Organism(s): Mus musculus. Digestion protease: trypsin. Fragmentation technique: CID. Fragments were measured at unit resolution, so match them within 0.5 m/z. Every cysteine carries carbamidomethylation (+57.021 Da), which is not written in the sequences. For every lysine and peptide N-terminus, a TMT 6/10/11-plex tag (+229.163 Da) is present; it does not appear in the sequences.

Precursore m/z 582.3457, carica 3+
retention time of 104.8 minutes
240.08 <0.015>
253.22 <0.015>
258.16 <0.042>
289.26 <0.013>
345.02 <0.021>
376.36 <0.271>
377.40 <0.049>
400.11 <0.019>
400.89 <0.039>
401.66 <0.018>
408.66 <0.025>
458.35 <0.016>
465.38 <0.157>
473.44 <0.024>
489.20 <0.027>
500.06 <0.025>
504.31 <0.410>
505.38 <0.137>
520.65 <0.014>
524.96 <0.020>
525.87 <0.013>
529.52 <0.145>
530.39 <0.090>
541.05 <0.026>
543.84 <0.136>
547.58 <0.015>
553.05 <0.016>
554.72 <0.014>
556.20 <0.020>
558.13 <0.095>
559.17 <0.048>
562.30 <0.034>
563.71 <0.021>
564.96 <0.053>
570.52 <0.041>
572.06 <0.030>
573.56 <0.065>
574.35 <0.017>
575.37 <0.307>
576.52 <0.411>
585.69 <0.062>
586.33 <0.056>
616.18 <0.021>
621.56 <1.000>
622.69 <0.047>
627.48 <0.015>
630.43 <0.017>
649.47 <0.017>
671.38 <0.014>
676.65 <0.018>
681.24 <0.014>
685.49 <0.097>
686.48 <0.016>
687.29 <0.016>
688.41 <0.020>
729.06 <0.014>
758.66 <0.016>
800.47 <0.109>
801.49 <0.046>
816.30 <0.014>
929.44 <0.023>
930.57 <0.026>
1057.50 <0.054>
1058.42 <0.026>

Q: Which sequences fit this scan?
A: LDTAGLEQLAQK - 0.99

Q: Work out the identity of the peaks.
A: 621.56 is b10++; 576.52 is precursor-H2O+++; 504.31 is y2; 575.37 is y3; 376.36 is y1; 465.38 is b7++; 529.52 is b8++; 505.38 is y2 13C; 800.47 is b6; 685.49 is b11++; 558.13 is y8++; 1057.50 is b8; 377.40 is y1 13C; 801.49 is b6 13C; 400.89 is b6++; 1058.42 is b8 13C; 473.44 is y6++; 929.44 is b7; 688.41 is y4

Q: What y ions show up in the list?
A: y1, y2, y3, y4, y6 and y8.

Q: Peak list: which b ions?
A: b6, b7, b8, b10 and b11.

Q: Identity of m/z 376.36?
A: m/z 376.36 is assigned as y1, that is, the last residue (K), charge 1+.

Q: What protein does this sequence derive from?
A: Alanine--tRNA ligase, mitochondrial (Aars2, Q14CH7), residues 459 to 470.